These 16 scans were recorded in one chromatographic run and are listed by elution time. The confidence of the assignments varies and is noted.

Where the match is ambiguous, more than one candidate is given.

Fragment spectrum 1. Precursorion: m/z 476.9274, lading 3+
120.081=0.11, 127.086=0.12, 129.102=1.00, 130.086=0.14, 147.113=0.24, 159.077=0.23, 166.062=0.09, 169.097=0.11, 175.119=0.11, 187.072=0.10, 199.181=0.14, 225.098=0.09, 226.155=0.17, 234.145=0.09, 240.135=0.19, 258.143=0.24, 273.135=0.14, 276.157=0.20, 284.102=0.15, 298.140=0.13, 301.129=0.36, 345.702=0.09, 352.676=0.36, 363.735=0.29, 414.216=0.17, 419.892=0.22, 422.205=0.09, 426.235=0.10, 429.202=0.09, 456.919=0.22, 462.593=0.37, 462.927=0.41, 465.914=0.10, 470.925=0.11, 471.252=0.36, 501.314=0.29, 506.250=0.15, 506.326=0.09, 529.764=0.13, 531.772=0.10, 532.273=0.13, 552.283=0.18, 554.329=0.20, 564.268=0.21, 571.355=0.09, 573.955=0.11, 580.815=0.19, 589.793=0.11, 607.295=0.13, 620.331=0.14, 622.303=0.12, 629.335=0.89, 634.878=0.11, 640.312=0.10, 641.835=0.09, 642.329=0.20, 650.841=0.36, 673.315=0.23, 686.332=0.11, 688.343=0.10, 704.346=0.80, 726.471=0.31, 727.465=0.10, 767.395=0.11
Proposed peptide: KPAEKK[Carbamyl]PTTEEK [medium, 80%]; or KPAEK[Carbamyl]KPTTEEK [very low, 5%]
Organism: Mus musculus
Precursor neutral mass: 1427.760 Da
What each peak is for the first candidate: 129.102 is y1-H2O; 130.086 is y1-NH3; 147.113 is y1; 226.155 is b2; 258.143 is y2-H2O; 276.157 is y2; 298.140 is int(PAE); 352.676 is y6++; 426.235 is b4; 470.925 is parent-H2O+++; 471.252 is parent-NH3+++; 506.250 is y4; 554.329 is b5; 607.295 is y5; 641.835 is b11++; 642.329 is y11-NH3++; 650.841 is y11++; 686.332 is y6-H2O; 704.346 is y6

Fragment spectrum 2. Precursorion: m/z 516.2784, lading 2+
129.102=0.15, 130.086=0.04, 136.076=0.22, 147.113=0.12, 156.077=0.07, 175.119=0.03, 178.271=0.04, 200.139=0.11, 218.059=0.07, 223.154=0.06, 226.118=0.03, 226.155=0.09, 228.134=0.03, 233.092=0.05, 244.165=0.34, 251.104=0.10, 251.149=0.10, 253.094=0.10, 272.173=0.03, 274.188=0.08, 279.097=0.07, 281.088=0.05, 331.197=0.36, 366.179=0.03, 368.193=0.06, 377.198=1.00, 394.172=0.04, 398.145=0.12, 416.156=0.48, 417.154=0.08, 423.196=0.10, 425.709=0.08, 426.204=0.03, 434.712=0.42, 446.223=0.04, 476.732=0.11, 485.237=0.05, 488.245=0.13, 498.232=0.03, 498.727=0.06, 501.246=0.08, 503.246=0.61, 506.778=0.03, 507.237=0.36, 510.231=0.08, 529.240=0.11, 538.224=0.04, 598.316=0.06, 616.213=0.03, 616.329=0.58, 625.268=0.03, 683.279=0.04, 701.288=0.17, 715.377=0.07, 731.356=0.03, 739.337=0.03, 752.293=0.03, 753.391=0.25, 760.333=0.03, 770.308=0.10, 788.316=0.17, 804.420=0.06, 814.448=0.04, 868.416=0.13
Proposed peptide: NLSTGSGK[Carbamyl]PK [very low, 30%]; or something unlisted [medium, 70%]
Precursor neutral mass: 1030.542 Da
What each peak is: 129.102 is y1-H2O; 130.086 is y1-NH3; 147.113 is y1; 200.139 is a2; 226.155 is y2-H2O; 228.134 is b2; 244.165 is y2; 434.712 is b9-NH3++; 804.420 is y8; 868.416 is b9-NH3

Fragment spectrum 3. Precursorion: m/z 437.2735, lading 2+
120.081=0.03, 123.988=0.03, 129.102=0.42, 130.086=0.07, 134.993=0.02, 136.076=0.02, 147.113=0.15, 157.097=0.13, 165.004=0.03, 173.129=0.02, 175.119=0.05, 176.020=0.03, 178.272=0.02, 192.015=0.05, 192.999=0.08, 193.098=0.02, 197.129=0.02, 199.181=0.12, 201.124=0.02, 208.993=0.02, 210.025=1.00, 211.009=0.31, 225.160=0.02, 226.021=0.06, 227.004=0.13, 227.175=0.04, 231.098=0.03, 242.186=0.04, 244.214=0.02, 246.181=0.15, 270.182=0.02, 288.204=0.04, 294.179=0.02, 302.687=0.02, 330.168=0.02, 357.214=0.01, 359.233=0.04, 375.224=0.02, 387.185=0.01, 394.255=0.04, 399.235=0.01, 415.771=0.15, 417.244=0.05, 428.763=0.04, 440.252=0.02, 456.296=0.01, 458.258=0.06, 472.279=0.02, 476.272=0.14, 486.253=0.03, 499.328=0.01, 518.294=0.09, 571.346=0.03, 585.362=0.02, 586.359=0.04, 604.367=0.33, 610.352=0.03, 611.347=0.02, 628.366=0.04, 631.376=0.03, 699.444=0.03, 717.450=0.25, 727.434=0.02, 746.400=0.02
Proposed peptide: [Carbamyl]-IIKTEVK [fairly high, 90%]
Bonds covered: 6 of 6
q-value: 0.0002
Precursor neutral mass: 872.532 Da
Residues whose order the peaks leave open: none
What each peak is: 129.102 is a1; 130.086 is y1-NH3; 147.113 is y1; 157.097 is b1; 231.098 is int(TE); 242.186 is a2; 246.181 is y2; 270.182 is b2; 302.687 is y5++; 330.168 is int(TEV); 357.214 is y3-H2O; 359.233 is y6++; 375.224 is y3; 428.763 is parent-NH3++; 458.258 is y4-H2O; 472.279 is int(IKTE); 476.272 is y4; 499.328 is b4; 586.359 is y5-H2O; 604.367 is y5; 610.352 is b5-H2O; 628.366 is b5; 699.444 is y6-H2O; 717.450 is y6; 727.434 is b6

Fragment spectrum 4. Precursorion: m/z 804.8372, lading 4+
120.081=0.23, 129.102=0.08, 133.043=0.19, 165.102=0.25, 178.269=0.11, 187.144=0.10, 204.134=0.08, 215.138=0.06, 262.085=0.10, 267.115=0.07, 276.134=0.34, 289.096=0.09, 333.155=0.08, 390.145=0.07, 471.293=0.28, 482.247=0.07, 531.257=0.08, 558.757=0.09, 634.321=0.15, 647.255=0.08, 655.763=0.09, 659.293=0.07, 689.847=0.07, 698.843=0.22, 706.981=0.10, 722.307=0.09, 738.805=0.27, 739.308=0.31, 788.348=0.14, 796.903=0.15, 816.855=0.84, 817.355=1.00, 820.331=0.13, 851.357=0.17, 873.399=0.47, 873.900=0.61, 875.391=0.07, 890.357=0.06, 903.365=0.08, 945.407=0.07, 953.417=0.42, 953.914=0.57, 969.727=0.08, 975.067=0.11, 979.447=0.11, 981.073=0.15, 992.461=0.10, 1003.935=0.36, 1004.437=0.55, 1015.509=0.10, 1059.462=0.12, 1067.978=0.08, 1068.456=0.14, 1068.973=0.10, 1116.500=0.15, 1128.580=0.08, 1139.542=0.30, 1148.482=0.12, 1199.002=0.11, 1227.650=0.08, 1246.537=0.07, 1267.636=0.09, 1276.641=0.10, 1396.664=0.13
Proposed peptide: FQGPTC[Carbamidomethyl]ETC[Carbamidomethyl]QTC[Carbamidomethyl]LGVC[Carbamidomethyl]AEHKEC[Carbamidomethyl]VQC[Carbamidomethyl]R selected as M+1 [medium, 80%]; or FQGPTC[Carbamidomethyl]ETC[Carbamidomethyl]Q[Deamidated]TC[Carbamidomethyl]LGVC[Carbamidomethyl]AEHKEC[Carbamidomethyl]VQC[Carbamidomethyl]R [very low, 5%]
Organism: Mus musculus
Precursor neutral mass: 3215.320 Da (M+1 peak)
What each peak is for the first candidate: 120.081 is Imm-F; 133.043 is Imm-C(cam); 276.134 is b2; 333.155 is b3; 390.145 is int(TC[Carbamidomethyl]Q); 531.257 is b5; 558.757 is y8++; 722.307 is y5; 738.805 is y11++; 739.308 is y11++ isotope; 788.348 is y12++; 816.855 is y13++; 817.355 is y13++ isotope; 820.331 is b7; 851.357 is y6; 873.399 is y14++; 873.900 is y14++ isotope; 903.365 is b8-H2O; 953.417 is y15++; 953.914 is y15++ isotope; 979.447 is y7; 1003.935 is y16++; 1004.437 is y16++ isotope; 1059.462 is y17-NH3++; 1067.978 is y17++; 1116.500 is y8

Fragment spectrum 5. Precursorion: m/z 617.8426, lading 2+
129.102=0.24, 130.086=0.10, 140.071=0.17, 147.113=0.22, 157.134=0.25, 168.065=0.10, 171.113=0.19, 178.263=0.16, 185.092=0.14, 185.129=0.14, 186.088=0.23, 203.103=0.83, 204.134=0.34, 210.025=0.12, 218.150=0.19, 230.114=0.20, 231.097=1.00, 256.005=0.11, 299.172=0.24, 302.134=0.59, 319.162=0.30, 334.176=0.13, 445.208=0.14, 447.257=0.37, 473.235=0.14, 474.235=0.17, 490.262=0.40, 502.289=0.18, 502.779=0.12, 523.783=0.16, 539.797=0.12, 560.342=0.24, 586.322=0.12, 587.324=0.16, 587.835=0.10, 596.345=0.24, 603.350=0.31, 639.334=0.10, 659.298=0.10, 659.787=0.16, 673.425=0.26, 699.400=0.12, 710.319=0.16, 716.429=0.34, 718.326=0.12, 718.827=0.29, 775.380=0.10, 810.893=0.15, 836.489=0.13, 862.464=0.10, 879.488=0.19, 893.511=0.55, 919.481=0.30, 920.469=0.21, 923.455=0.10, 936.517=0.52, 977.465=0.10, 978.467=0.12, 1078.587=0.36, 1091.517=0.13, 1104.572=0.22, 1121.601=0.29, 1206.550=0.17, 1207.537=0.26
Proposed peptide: IGQGYLIK[Carbamyl]DGK [fairly high, 90%]
Bonds covered: 10 of 10
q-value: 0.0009
Organism: Mus musculus
Precursor neutral mass: 1233.671 Da
Residues whose order the peaks leave open: none
What each peak is: 129.102 is y1-H2O; 130.086 is y1-NH3; 147.113 is y1; 171.113 is b2; 204.134 is y2; 299.172 is b3; 302.134 is y3-NH3; 319.162 is y3; 334.176 is int(GYL); 447.257 is int(GYLI); 473.235 is y4-NH3; 490.262 is y4; 523.783 is y9-H2O++; 586.322 is y5-NH3; 603.350 is y5; 699.400 is y6-NH3; 716.429 is y6; 862.464 is y7-NH3; 879.488 is y7; 919.481 is y8-NH3; 936.517 is y8; 1104.572 is y10-NH3; 1121.601 is y10

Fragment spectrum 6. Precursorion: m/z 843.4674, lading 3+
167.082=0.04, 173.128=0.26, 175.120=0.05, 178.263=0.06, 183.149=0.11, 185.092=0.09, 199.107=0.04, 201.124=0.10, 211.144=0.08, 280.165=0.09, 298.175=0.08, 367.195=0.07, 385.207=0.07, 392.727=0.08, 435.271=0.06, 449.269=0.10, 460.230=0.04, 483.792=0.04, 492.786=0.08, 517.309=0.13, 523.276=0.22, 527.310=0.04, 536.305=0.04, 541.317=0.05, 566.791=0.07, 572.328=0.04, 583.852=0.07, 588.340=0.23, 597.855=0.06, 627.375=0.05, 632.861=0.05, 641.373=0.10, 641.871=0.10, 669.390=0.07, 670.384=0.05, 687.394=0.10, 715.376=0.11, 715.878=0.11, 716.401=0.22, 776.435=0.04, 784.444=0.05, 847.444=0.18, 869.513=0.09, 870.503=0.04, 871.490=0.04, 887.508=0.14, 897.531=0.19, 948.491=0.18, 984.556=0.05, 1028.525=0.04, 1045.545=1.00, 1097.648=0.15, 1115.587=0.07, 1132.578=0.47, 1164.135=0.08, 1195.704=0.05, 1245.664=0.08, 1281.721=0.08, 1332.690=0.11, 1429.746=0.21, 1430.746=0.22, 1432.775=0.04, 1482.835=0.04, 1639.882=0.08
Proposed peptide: RPM[Oxidation]LLPFLLPLFC[Carbamidomethyl]PALSEQIR selected as M+1 [low, 45%]; or something unlisted [low, 55%]
Precursor neutral mass: 2527.380 Da (M+1 peak)
What each peak is: 175.120 is y1; 483.792 is b8-H2O++; 492.786 is b8++; 597.855 is b10++; 627.375 is b5; 715.878 is y12++; 871.490 is b7; 984.556 is b8; 1097.648 is b9; 1430.746 is y12; 1639.882 is y14-NH3

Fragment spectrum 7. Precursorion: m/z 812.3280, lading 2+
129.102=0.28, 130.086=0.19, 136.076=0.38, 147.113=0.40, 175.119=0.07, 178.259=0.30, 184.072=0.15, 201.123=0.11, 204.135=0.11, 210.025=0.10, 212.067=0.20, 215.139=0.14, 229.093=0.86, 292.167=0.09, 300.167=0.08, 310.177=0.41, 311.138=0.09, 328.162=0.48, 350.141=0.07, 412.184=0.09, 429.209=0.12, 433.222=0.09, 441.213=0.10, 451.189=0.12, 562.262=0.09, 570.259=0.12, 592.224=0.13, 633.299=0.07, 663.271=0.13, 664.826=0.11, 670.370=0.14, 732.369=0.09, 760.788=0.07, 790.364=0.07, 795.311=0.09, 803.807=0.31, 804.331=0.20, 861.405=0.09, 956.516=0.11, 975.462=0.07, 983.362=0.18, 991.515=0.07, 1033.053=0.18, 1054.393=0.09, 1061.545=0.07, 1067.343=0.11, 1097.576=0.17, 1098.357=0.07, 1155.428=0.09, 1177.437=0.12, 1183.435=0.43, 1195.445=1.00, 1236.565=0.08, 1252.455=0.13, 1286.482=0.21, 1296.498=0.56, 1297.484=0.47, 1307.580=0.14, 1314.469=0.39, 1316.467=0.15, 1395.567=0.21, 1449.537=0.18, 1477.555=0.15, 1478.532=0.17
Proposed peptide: NNVTPDMMEEMYK with a sodium ion in place of a proton (+21.982 Da); the site is not settled [fairly high, 90%]
Organism: Mus musculus
Precursor neutral mass: 1622.641 Da
What each peak is: 129.102 is y1-H2O; 130.086 is y1-NH3; 136.076 is Imm-Y; 147.113 is y1; 201.123 is int(VT); 212.067 is b2-NH3; 229.093 is b2; 292.167 is y2-H2O; 300.167 is a3; 310.177 is y2; 311.138 is b3-NH3; 328.162 is b3; 412.184 is b4-NH3; 429.209 is b4; 441.213 is y3; 570.259 is y4; 803.807 is parent-NH3++; 983.362 is y7; 1054.393 is b9; 1177.437 is y9-H2O; 1183.435 is b10; 1195.445 is y9; 1286.482 is a11; 1296.498 is y10; 1314.469 is b11; 1395.567 is y11; 1449.537 is a12; 1477.555 is b12

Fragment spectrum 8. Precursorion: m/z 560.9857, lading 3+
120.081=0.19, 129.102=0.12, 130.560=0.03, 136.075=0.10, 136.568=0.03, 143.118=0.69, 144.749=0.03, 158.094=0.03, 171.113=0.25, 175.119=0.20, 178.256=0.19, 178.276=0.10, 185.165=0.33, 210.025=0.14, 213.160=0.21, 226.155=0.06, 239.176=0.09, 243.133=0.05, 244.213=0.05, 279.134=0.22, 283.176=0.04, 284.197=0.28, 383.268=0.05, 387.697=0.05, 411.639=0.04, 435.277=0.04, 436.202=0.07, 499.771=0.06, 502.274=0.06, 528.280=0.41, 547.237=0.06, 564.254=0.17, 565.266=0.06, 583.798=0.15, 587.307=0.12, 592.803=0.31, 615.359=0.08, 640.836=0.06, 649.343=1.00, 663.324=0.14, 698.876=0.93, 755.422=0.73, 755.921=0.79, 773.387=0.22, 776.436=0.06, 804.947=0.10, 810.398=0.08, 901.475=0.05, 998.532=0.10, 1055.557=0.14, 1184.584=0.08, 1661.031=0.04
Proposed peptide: GLLVLEGPKWFQHR selected as M+1 [high, 99%]
Bonds covered: 10 of 13
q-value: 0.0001
Organism: Mus musculus
Precursor neutral mass: 1679.935 Da (M+1 peak)
Residues whose order the peaks leave open: G1-L2, F11-H13
What each peak is: 120.081 is Imm-F; 143.118 is a2; 158.094 is y1-NH3; 171.113 is b2; 175.119 is y1; 185.165 is int(LV-CO); 213.160 is int(LV); 226.155 is int(PK); 243.133 is int(LE); 283.176 is int(GPK); 284.197 is b3; 383.268 is b4; 499.771 is y7++; 528.280 is y8++; 583.798 is y9-H2O++; 587.307 is y4; 592.803 is y9++; 640.836 is y10-NH3++; 649.343 is y10++; 698.876 is y11++; 755.422 is y12++; 755.921 is y12++ isotope; 773.387 is y5; 901.475 is y6; 998.532 is y7; 1055.557 is y8; 1184.584 is y9

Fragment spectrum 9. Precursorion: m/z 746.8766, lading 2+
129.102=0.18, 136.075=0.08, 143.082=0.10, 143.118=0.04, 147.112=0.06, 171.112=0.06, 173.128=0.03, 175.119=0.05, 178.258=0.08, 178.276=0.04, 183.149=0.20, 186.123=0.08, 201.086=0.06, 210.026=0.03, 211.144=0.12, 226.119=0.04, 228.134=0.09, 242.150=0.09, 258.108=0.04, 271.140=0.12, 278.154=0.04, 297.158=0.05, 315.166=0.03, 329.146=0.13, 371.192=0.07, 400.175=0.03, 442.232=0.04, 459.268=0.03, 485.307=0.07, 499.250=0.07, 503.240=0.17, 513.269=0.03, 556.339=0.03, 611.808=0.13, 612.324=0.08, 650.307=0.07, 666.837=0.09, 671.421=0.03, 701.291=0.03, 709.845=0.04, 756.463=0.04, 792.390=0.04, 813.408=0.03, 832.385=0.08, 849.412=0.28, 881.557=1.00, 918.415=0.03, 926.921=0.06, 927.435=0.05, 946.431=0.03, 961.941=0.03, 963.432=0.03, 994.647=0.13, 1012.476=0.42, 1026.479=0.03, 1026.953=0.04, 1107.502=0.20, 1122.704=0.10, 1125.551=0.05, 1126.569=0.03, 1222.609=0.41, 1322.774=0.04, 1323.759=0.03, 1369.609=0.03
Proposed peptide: [Carbamyl]-VQPIYGGTNEIMK [fairly high, 90%]
Bonds covered: 8 of 12
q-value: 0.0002
Organism: Mus musculus
Precursor neutral mass: 1491.739 Da
Residues whose order the peaks leave open: G7-I11
What each peak is: 129.102 is y1-H2O; 136.075 is Imm-Y; 143.082 is b1; 147.112 is y1; 271.140 is b2; 278.154 is y2; 611.808 is y11++; 666.837 is y12-H2O++; 792.390 is y7; 832.385 is y8-NH3; 849.412 is y8; 1012.476 is y9; 1125.551 is y10; 1222.609 is y11

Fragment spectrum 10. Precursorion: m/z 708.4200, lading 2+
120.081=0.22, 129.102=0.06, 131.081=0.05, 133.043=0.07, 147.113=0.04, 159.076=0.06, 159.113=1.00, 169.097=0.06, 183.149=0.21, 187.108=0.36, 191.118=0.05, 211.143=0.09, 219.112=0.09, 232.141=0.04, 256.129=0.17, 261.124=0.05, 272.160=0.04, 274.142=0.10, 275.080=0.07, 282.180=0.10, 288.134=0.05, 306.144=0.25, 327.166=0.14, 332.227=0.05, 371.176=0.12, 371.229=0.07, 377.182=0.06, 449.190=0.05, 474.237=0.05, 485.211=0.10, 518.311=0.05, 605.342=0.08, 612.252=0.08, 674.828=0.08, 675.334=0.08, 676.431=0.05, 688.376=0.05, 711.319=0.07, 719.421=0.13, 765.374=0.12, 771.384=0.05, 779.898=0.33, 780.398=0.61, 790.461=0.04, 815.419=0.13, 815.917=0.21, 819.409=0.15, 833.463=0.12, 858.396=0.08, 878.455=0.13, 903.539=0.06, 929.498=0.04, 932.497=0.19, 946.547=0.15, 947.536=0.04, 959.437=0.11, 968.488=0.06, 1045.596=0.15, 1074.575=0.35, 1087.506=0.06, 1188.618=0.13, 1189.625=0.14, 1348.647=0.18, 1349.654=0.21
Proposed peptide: VSLAVLNPYIK[Carbamyl]R [low, 40%]; or something unlisted [low, 60%]
Precursor neutral mass: 1414.825 Da
What each peak is: 159.113 is a2; 169.097 is b2-H2O; 187.108 is b2; 272.160 is int(SLA); 282.180 is b3-H2O; 371.229 is b4; 605.342 is y4-NH3; 719.421 is y5; 833.463 is y6; 946.547 is y7

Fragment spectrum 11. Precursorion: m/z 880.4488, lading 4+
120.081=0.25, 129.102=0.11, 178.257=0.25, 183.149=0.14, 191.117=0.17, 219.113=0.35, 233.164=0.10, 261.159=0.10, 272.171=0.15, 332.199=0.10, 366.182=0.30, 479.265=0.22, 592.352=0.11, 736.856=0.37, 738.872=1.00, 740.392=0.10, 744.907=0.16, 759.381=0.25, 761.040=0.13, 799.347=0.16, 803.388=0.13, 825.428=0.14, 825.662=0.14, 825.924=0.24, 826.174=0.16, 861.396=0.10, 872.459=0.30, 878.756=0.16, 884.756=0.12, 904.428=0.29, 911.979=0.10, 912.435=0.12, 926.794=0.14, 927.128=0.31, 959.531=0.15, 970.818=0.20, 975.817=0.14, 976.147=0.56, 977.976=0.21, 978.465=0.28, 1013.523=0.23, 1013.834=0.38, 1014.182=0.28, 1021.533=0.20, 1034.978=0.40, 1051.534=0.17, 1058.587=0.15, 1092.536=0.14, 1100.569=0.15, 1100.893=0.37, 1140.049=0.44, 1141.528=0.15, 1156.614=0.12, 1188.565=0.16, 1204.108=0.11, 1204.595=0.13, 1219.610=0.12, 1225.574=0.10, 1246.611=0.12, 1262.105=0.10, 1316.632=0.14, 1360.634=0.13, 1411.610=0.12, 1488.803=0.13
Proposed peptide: FAFLLFKQDKPINFSEDTRPSPC[Carbamidomethyl]YQLAQR selected as M+2 [fairly high, 90%]
Bonds covered: 12 of 28
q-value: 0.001
Organism: Mus musculus
Precursor neutral mass: 3517.766 Da (M+2 peak)
Residues whose order the peaks leave open: F1-A2, K7-D9, P11-I12, S15-D17, T18-R19, P20-R29
What each peak is: 120.081 is Imm-F; 191.117 is a2; 219.113 is b2; 332.199 is int(AFL); 366.182 is b3; 479.265 is b4; 592.352 is b5; 738.872 is y12++; 825.428 is y27++++; 904.428 is y15++; 926.794 is y23+++; 927.128 is y23+++ isotope; 975.817 is y24+++; 976.147 is y24+++ isotope; 977.976 is y16++; 1013.523 is y25+++; 1034.978 is y17++; 1140.049 is y19++; 1204.108 is y20++; 1219.610 is y10; 1316.632 is y22-H2O++

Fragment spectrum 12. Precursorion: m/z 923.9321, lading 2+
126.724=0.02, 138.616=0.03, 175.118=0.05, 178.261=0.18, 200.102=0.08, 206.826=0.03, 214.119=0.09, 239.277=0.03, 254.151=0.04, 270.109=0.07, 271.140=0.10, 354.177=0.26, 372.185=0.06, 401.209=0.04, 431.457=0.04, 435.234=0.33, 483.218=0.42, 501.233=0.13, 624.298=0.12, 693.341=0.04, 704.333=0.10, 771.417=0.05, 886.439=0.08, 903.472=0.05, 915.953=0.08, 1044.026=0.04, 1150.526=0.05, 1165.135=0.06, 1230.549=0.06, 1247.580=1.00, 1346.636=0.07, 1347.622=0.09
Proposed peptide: [Carbamyl]-GLGTEVPGNFQGPDPYR [fairly high, 90%]
Bonds covered: 9 of 16
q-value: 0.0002
Organism: Mus musculus
Precursor neutral mass: 1845.850 Da
Residues whose order the peaks leave open: G1-L2, G8-Q11, G12-D14, P15-Y16
What each peak is: 175.118 is y1; 214.119 is b2; 254.151 is int(VPG); 270.109 is int(GPD); 271.140 is b3; 354.177 is b4-H2O; 372.185 is b4; 435.234 is y3; 483.218 is b5-H2O; 501.233 is b5; 624.298 is y11++; 704.333 is y6; 1150.526 is y10; 1230.549 is y11-NH3; 1247.580 is y11; 1346.636 is y12

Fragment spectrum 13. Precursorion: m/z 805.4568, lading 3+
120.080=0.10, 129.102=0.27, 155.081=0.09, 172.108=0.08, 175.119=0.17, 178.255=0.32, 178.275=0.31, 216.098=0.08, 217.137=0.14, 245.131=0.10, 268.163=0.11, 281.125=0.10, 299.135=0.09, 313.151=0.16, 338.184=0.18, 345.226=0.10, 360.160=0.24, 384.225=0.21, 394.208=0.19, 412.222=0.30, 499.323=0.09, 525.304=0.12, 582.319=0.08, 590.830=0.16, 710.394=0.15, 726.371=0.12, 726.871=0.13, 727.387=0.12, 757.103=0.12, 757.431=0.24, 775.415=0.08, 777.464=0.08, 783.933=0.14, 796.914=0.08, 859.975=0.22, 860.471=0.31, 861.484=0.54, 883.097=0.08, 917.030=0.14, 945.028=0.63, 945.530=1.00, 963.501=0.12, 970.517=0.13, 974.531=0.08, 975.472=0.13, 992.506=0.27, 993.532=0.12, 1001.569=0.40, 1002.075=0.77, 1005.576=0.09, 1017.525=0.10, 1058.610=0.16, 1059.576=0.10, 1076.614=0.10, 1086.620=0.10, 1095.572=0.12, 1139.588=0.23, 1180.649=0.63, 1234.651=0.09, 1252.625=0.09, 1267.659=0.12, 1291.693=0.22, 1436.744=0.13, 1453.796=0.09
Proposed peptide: SGPGLIGLGIIALQDKKYEDAVR selected as M+1 [medium, 70%]; or SGPGLIGLGIIALQ[Deamidated]DKKYEDAVR [very low, 20%]
Precursor neutral mass: 2413.349 Da (M+1 peak)
What each peak is for the first candidate: 175.119 is y1; 281.125 is b4-H2O; 299.135 is b4; 345.226 is y3; 384.225 is a5; 394.208 is b5-H2O; 412.222 is b5; 525.304 is b6; 582.319 is b7; 757.103 is y21+++; 757.431 is y21+++ isotope; 859.975 is y15++; 860.471 is y15++ isotope; 945.028 is y17++; 945.530 is y17++ isotope; 1001.569 is y18++; 1002.075 is y18++ isotope; 1086.620 is y20++

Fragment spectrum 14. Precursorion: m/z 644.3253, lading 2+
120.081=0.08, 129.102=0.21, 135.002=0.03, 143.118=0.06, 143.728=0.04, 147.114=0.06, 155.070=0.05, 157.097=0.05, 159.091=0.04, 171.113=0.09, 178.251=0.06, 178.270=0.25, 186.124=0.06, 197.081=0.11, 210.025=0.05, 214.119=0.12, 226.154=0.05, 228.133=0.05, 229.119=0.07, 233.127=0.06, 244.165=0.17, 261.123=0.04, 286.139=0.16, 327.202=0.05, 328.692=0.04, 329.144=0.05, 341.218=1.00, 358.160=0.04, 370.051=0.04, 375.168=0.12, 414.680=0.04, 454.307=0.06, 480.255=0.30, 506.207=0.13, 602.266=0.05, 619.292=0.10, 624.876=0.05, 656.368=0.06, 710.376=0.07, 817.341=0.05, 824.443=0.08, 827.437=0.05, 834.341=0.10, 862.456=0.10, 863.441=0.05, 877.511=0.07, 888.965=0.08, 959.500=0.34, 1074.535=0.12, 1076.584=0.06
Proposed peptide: [Carbamyl]-GLDPYNMLPPK [fairly high, 85%]; or something unlisted [very low, 15%]
Bonds covered: 7 of 10
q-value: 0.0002
Precursor neutral mass: 1286.636 Da
Residues whose order the peaks leave open: G1-L2, Y5-M7
What each peak is: 129.102 is y1-H2O; 147.114 is y1; 186.124 is a2; 214.119 is b2; 226.154 is y2-H2O; 229.119 is int(LD); 233.127 is int(PY-CO); 244.165 is y2; 261.123 is int(PY); 329.144 is b3; 341.218 is y3; 375.168 is int(PYN); 454.307 is y4; 480.255 is y8++; 506.207 is int(PYNM); 619.292 is int(PYNML); 834.341 is b7; 862.456 is y7; 959.500 is y8; 1074.535 is y9

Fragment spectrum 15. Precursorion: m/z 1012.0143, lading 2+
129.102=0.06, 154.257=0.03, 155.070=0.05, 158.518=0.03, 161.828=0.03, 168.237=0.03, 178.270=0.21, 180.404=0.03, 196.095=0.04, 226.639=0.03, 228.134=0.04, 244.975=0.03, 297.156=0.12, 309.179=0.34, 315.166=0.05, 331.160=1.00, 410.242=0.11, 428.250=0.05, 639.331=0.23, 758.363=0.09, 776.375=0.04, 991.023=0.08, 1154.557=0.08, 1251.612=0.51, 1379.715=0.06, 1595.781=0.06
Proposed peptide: [Carbamyl]-LASLSEKPPAIDWAYYR [low, 40%]; or something unlisted [low, 60%]
Precursor neutral mass: 2022.014 Da
What each peak is: 129.102 is a1; 228.134 is b2; 297.156 is b3-H2O; 315.166 is b3; 410.242 is b4-H2O; 428.250 is b4; 758.363 is y5; 1154.557 is y9; 1251.612 is y10; 1379.715 is y11; 1595.781 is y13

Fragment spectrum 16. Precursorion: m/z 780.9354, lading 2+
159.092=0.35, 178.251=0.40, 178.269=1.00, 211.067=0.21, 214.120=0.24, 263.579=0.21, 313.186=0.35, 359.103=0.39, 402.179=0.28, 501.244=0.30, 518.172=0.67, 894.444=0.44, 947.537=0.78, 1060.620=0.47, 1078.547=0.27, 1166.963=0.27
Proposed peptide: DVDVALKSIGEASKK selected as M+1 [low, 50%]; or SAGWVIPIGLLFC[Carbamidomethyl]K [very low, 20%]; or something unlisted [very low, 30%]
Precursor neutral mass: 1559.856 Da (M+1 peak)
What each peak is for the first candidate: 947.537 is y9; 1060.620 is y10

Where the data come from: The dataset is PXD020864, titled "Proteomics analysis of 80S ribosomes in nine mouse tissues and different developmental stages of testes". The sample was taken from Mus musculus. The study profiles the protein composition of 80S monosomes purified from nine adult mouse tissues to look for tissue-specific ribosome heterogeneity. It also profiles testes at 1, 2, 3 and 4 weeks after birth to follow ribosome composition during testis development. 80S monosomes isolated; proteins extracted in urea buffer, trypsin digested, desalted on tC18 Sep-Pak; nanoLC (Easy-nLC 1200, PepMap C18 trap and 25 cm analytical column) coupled to Orbitrap Fusion Lumos. Sample conditions: material: kidney; time: adult; extract: 80S ribosome (monosome) proteins. Protease used: trypsin. Note that the data were acquired on Orbitrap Fusion Lumos with HCD fragmentation.